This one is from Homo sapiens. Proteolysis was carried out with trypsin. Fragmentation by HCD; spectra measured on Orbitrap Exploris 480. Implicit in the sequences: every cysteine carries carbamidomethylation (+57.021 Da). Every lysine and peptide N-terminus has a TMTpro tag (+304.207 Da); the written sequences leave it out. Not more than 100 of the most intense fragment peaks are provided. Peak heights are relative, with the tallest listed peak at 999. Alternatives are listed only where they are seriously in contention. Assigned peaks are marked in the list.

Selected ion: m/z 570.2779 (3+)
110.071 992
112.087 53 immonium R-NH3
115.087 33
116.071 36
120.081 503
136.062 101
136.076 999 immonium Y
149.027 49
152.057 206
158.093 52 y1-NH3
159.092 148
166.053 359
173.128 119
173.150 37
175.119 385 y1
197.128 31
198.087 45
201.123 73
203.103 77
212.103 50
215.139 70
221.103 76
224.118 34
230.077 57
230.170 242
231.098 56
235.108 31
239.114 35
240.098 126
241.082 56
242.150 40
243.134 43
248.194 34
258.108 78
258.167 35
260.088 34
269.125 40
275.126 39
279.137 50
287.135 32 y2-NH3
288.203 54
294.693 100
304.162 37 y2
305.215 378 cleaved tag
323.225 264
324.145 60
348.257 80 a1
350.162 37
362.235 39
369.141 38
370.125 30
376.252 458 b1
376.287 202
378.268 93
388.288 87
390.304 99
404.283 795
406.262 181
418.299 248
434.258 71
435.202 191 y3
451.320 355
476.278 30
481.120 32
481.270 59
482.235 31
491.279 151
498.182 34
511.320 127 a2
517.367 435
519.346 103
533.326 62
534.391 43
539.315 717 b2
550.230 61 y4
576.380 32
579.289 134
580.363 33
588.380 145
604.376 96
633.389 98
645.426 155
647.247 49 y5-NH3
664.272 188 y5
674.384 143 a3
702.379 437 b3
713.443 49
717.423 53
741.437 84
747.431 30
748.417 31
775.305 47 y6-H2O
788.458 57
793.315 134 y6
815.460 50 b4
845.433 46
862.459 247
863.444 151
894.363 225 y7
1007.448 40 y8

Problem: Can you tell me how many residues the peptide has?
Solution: 11 amino acid residues.

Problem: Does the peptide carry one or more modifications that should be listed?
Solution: No, none to report.

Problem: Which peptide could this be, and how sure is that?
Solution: AYYLTENDMER (very high, 99%)

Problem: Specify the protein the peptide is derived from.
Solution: Syndetin (VPS50, Q96JG6), residues 909 to 919.

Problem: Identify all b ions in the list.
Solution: b1, b2, b3 and b4.

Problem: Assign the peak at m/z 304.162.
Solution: The ion y2 gives the peak at m/z 304.162; it corresponds to the last 2 residues (ER), charge 1+.

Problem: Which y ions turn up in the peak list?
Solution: y1, y2, y3, y4, y5, y6, y7 and y8.